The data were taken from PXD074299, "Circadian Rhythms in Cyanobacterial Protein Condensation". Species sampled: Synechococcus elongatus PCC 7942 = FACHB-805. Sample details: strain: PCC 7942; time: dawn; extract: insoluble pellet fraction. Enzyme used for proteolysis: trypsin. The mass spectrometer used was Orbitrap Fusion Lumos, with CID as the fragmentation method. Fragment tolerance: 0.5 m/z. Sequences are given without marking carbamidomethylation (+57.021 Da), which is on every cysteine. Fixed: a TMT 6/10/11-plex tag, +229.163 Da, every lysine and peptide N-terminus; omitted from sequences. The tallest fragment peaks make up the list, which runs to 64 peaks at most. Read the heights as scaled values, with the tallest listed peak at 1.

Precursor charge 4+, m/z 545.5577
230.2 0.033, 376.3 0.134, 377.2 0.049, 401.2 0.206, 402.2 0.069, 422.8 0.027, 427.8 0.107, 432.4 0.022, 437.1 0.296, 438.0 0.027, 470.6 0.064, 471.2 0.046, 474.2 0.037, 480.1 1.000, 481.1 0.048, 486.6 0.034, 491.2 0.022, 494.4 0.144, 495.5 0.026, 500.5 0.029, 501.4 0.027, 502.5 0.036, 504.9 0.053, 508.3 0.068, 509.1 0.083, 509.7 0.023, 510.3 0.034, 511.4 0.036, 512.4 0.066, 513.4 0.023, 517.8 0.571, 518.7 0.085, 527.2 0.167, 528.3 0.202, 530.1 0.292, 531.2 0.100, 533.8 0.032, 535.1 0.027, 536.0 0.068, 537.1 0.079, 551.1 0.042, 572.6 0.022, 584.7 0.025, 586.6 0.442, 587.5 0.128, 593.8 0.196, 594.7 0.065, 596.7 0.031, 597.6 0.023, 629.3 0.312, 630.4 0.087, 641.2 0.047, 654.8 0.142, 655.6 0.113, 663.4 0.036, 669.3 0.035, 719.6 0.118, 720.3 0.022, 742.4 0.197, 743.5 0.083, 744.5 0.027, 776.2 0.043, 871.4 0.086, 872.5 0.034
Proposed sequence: LRPLYDALHELVEPER
How sure: high, 99%
Alternative assignments: -
Molecular formula: C96[13C]4H160N25[15N]O28
Calculated mass: 2178.2000 Da
Matched intensity: 56%
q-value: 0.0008
From protein: PhoH-like protein (Synpcc7942_1775, Q31MB4)
Location: 187-202
Species: Synechococcus elongatus
Measured neutral mass: 2178.202 Da
Order not fixed by the main ion series: L1-D6, A7-L8, V12-E13, P14-R16
Peak labels: 401.2 is y3, 402.2 is y3 13C, 480.1 is b10^3, 494.4 is b6^2, 504.9 is y8^2, 517.8 is b11^3, 530.1 is y4 or b7^2, 586.6 is b8^2, 593.8 is b13^3, 629.3 is y5, 630.4 is y5 13C, 719.6 is b10^2, 742.4 is y6, 743.5 is y6 13C, 871.4 is y7